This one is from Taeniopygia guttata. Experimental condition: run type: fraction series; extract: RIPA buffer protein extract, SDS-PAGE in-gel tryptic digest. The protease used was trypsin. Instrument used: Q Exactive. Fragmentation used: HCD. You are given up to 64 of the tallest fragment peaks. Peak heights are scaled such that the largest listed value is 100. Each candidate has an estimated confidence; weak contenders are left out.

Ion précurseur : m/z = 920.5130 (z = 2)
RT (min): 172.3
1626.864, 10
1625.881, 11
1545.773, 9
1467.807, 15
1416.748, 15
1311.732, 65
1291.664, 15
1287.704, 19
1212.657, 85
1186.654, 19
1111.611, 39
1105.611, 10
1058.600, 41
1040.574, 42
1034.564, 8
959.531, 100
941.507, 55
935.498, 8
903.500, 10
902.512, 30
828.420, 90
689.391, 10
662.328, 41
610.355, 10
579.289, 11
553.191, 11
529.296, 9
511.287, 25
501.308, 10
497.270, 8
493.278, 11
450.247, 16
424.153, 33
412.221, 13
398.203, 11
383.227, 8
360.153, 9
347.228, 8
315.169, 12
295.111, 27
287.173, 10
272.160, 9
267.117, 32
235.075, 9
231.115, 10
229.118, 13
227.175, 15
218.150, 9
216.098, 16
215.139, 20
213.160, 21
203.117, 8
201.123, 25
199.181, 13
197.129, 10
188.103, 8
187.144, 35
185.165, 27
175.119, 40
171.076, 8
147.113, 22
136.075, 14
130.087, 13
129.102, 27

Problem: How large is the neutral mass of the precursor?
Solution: 1839.011 Da, the result of (m/z minus 1.00728) times 2.

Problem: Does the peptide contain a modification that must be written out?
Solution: None to report.

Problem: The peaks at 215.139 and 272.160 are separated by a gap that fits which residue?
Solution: The distance between the peaks is 57.021, which fits the residue mass of glycine (G), 57.021.

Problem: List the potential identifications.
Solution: TIGTGVVTAVLPLEQADR 99%

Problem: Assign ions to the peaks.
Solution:
175.119 y1
828.420 y7
941.507 y8
1040.574 y9
1111.611 y10
1212.657 y11
1311.732 y12
1467.807 y14
1625.881 y16
215.139 b2
272.160 b3
529.296 b6
197.129 b2-18
412.221 b5-18
511.287 b6-18
610.355 b7-18
187.144 a2
185.165 internal VL-28
201.123 internal VT
213.160 internal VL
216.098 internal GTG
Likely co-fragmented peptide: M(ox)FEETQVGPLLEAGFR, 2+, precursor 920.45. Ions: b2 295.111, b3 424.153, y4 450.247, y5 579.289, y8 902.512, y9 959.531, y10 1058.600, y11 1186.654, y12 1287.704, y13 1416.748